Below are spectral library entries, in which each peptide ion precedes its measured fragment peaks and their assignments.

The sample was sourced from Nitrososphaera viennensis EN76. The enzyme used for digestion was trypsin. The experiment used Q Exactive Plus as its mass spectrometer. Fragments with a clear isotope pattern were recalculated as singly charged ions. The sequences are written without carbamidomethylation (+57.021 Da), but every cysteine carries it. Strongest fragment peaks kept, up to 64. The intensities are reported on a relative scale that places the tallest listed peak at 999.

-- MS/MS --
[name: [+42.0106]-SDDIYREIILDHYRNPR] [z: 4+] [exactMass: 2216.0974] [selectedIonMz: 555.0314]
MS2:
175.119, 71 "y1" / 185.056, 31 / 199.071, 13 / 199.180, 11 / 201.124, 26 /
203.066, 60 "int DD-CO" / 211.146, 14 / 223.923, 11 / 227.066, 213 "b2-H2O" / 231.060, 103 "int DD" /
233.964, 13 / 272.172, 29 "y2" / 303.144, 16 / 328.196, 13 / 342.093, 16 "b3-H2O" /
360.103, 110 "b3" / 386.216, 19 "y3" / 409.173, 10 / 413.209, 30 "y6-NH3^2+" / 427.182, 11 /
445.193, 10 / 449.219, 42 "int YRE" / 527.259, 16 / 527.963, 11 "y12^3+" / 528.293, 18 "y12^3+ M+1" /
534.307, 48 / 538.337, 14 / 562.299, 10 "int IYRE" / 570.965, 17 / 576.977, 13 /
583.809, 23 "y9-NH3^2+" / 685.351, 12 / 688.353, 19 / 691.686, 12 / 700.361, 11 /
713.386, 19 "y11^2+" / 755.695, 10 / 792.356, 58 "b6" / 842.437, 999 "y6" / 842.460, 11 /
893.407, 32 "a7" / 921.392, 193 "b7" / 957.467, 93 "y7" / 1016.580, 24 / 1034.475, 18 "b8" /
1070.550, 282 "y8" / 1131.604, 32 / 1183.633, 574 "y9" / 1233.610, 10 / 1246.638, 149 /
1296.719, 36 "y10" / 1727.893, 34 "y13-NH3" / 1744.926, 344 "y13" / 1858.011, 236 "y14" / 1956.012, 70 "y15-NH3" /
1973.036, 377 "y15" / 2035.406, 12 / 2070.059, 113 "y16-H2O" / 2088.067, 622 "y16"
Match confidence: 0.99